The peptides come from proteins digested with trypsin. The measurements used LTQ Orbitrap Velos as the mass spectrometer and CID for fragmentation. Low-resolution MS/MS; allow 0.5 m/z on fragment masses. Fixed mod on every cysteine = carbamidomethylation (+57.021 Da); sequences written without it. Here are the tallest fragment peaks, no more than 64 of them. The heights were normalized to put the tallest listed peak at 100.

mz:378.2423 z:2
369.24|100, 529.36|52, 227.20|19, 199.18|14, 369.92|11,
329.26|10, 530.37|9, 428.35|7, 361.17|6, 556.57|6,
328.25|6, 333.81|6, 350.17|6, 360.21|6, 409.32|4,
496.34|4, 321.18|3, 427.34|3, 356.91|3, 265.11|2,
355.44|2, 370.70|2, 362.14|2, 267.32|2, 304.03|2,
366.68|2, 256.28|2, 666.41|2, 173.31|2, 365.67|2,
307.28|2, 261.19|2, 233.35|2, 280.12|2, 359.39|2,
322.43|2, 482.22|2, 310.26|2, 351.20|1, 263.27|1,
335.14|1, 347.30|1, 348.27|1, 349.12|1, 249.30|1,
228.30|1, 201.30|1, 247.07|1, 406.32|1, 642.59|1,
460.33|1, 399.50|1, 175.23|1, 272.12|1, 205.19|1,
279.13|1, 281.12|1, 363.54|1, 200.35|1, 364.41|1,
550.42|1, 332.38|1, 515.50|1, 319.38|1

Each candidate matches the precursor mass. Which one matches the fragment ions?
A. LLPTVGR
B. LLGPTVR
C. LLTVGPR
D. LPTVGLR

LLTVGPR (C). For the b and y ions, the match counts are 5 for A, 6 for B, 10 for C and 2 for D.

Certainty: 99%
Fragment ions:
parent-H2O²⁺	369.24
y5	529.36
b2	227.20
a2	199.18
y3	329.26
y5 13C	530.37
y4	428.35
b3	328.25
b4-H2O	409.32
b4	427.34